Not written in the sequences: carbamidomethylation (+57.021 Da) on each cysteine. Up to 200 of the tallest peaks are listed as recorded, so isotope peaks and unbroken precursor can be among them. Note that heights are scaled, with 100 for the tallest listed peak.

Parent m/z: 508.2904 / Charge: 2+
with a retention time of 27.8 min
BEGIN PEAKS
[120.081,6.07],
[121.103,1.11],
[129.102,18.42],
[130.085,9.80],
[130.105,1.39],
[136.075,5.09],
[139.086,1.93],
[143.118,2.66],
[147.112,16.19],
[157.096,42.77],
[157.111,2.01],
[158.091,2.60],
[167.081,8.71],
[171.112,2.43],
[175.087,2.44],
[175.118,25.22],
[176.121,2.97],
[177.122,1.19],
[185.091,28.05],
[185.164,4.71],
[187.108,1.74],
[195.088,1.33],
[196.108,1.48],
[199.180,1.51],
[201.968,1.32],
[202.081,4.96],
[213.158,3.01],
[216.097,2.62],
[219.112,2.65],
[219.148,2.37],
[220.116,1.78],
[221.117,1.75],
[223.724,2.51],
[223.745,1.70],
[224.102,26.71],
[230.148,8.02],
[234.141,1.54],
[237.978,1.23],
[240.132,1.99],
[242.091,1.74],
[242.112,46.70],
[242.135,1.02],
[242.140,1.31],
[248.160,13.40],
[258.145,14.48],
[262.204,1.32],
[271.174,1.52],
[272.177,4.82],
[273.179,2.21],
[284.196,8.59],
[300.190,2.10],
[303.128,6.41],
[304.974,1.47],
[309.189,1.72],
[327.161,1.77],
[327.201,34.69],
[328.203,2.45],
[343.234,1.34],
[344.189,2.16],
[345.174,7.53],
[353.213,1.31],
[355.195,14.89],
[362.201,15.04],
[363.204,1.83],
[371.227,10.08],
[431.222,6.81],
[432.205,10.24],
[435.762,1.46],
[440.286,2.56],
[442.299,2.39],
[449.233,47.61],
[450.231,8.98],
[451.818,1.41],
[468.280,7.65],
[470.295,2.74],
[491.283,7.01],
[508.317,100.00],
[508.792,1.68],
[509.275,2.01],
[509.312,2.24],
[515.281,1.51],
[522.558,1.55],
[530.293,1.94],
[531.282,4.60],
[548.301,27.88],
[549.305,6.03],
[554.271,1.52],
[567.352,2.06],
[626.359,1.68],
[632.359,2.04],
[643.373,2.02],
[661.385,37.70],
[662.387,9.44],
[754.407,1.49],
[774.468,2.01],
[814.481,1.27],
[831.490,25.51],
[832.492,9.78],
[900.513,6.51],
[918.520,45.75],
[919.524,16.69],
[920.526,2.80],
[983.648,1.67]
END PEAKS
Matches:
- PSGILVSNTK (0.99)
Calculated monoisotopic mass: 1014.5710 Da
Backbone bonds with an ion: 9 of 9
Protein match: Zinc finger CCHC domain-containing protein 8 (Zcchc8, Q9CYA6)
Residues: 83-92
What each peak is: {"449.233": "y4+", "242.112": "b3+", "918.520": "y9+", "157.096": "a2+", "661.385": "y6+", "327.201": "a4+", "185.091": "b2+", "548.301": "y5+", "224.102": "b3-H2O+", "831.490": "y8+", "129.102": "y1-H2O+", "919.524": "y9+ isotope", "147.112": "y1+", "362.201": "y3+", "355.195": "b4+", "258.145": "int(SGI)", "248.160": "y2+", "432.205": "y4-NH3+", "371.227": "int(SGIL)", "130.085": "y1-NH3+", "832.492": "y8+ isotope", "662.387": "y6+ isotope", "167.081": "b2-H2O+", "284.196": "int(GIL)", "230.148": "y2-H2O+", "468.280": "b5+", "345.174": "y3-NH3+", "431.222": "y4-H2O+", "900.513": "y9-H2O+", "303.128": "int(SNT)", "549.305": "y5+ isotope", "202.081": "int(SN)", "185.164": "int(LV-CO)", "213.158": "int(LV)", "920.526": "y9+ 2nd isotope", "143.118": "int(GI-CO)", "216.097": "int(NT)", "440.286": "a5+", "328.203": "a4+ isotope", "171.112": "int(GI)", "344.189": "y3-H2O+", "300.190": "int(LVS)", "567.352": "b6+", "643.373": "y6-H2O+", "774.468": "y7+", "240.132": "int(SGI-H2O)", "530.293": "y5-H2O+", "363.204": "y3+ isotope", "187.108": "int(VS)", "130.105": "y1-H2O+ isotope"}

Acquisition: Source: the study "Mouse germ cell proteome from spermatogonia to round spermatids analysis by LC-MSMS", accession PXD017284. Biological source: Mus musculus. Lysis in urea/thiourea/SDS buffer, DTT reduction, IAM alkylation, trypsin digestion; high-pH reversed-phase fractionation into five fractions; Ultimate 3000 nanoLC with Q Exactive HF data-dependent MS/MS. Sample conditions: material: male germ cells; fraction: fraction 5. Enzyme: trypsin. How were the spectra acquired? On Q Exactive HF, using HCD.